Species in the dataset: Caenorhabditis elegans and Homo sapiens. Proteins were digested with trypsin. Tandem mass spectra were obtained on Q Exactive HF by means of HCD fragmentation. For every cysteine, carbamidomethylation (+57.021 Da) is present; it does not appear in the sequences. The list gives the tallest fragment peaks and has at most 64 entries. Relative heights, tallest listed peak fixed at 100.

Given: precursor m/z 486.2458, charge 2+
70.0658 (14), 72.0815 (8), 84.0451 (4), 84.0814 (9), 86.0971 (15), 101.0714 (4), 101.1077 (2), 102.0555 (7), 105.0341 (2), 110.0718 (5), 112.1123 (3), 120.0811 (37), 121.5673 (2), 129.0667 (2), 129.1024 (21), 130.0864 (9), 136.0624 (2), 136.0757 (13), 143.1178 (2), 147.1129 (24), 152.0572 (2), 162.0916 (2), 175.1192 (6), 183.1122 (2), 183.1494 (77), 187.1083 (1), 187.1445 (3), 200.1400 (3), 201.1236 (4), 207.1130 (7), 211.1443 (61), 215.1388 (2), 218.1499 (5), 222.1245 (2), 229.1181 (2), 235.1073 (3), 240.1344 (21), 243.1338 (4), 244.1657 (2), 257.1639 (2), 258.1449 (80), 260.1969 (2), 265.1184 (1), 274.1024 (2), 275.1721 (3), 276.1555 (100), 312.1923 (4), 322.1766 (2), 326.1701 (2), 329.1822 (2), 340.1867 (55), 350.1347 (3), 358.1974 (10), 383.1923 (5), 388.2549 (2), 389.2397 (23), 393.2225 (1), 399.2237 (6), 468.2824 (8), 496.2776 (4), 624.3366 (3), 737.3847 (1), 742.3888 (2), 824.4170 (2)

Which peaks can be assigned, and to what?
y1 147.1129 | y2 275.1721 | y3 388.2549 | y6 737.3847 | y7 824.4170 | b2 235.1073 | b3 350.1347 | y1-H2O 129.1024 | y1-NH3 130.0864 | y2-NH3 258.1449 | a2 207.1130 | internal-SDA 274.1024 | Q-NH3 immonium 84.0451 | K-NH3 immonium 84.0814 | L/I immonium 86.0971 | Q immonium 101.0714 | K immonium 101.1077 | F immonium 120.0811 | Y immonium 136.0757

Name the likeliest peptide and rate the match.
FSDAYLQK
Posterior probability: 99%
Next best: none

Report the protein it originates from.
BIG2 domain-containing protein (npp-12, P91495, Caenorhabditis elegans), residues 217 to 224.